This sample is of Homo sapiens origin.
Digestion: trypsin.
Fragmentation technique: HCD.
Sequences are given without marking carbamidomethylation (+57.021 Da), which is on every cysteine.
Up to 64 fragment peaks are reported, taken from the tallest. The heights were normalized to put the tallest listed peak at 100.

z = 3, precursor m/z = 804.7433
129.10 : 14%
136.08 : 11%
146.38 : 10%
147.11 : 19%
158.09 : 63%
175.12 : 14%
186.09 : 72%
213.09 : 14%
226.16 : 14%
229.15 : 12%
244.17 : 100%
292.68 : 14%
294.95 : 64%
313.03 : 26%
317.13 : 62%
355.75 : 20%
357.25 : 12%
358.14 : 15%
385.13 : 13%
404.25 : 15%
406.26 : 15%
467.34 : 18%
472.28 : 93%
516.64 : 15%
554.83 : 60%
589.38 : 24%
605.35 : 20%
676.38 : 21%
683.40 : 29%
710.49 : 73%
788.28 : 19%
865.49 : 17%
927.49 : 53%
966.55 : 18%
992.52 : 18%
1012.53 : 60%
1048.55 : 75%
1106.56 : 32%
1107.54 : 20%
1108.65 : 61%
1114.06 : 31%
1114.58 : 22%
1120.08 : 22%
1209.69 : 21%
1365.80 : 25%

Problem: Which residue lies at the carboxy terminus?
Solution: Lysine, symbol K.

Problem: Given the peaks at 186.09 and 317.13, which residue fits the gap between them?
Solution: Observed 131.04, residue mass 131.04, matched to methionine (M).

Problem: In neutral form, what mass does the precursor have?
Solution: The value is 2411.208 Da, the product of (m/z − 1.00728) and 3.

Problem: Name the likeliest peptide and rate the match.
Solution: {"NAMNQDMEIGVTPWDPKKIPK": 0.99}

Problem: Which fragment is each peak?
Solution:
- y2, 244.17
- y18^2, 1048.55
- y6, 710.49
- b2, 186.09
- a2, 158.09
- b3, 317.13
- y9, 1108.65
- y9^2, 554.83
- y16^2, 927.49
- y19^2, 1114.06
- y12^2, 683.40
- y12, 1365.80
- y10, 1209.69
- y10^2, 605.35
- y6^2, 355.75
- y1, 147.11
- b7-17, 788.28
- NQD internal, 358.14
- y7-18^2, 404.25
- y1-18, 129.10
- DP internal, 213.09
- y2-18, 226.16
- y3, 357.25

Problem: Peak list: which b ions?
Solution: b2 and b3.